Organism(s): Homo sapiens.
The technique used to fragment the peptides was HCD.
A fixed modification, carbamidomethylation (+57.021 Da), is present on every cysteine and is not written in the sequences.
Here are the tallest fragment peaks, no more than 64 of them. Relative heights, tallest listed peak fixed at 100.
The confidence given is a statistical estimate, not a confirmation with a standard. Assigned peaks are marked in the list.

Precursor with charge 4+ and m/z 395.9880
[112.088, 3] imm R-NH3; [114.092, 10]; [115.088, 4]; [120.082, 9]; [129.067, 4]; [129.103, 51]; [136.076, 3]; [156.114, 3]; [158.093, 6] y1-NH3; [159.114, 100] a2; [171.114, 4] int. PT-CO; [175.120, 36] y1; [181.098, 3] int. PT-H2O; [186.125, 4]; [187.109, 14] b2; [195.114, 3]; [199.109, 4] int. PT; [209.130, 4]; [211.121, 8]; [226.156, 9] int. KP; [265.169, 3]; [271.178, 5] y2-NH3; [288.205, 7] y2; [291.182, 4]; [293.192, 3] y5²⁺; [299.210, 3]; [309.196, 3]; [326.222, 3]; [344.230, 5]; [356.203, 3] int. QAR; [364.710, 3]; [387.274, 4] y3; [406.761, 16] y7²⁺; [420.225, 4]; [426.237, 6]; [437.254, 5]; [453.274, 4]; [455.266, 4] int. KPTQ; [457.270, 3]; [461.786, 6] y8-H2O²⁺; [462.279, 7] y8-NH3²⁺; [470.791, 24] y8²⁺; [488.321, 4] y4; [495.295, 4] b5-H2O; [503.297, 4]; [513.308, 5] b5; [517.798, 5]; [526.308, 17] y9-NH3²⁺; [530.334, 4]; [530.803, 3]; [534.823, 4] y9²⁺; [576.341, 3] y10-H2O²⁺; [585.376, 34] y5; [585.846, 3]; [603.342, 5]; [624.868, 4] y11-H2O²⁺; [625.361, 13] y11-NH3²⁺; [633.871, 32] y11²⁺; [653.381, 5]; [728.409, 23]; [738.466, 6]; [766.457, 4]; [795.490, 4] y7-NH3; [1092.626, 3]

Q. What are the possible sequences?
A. SVKPTQQARPTVIR
Estimated confidence: secure

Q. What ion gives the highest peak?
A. The ion observed at m/z 159.114 is a2. It represents the first 2 residues (SV), charge 1+, minus CO.

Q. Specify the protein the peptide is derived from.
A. 5'-AMP-activated protein kinase subunit beta-2 (PRKAB2, O43741), residues 69 to 82.

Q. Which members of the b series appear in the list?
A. b2 and b5.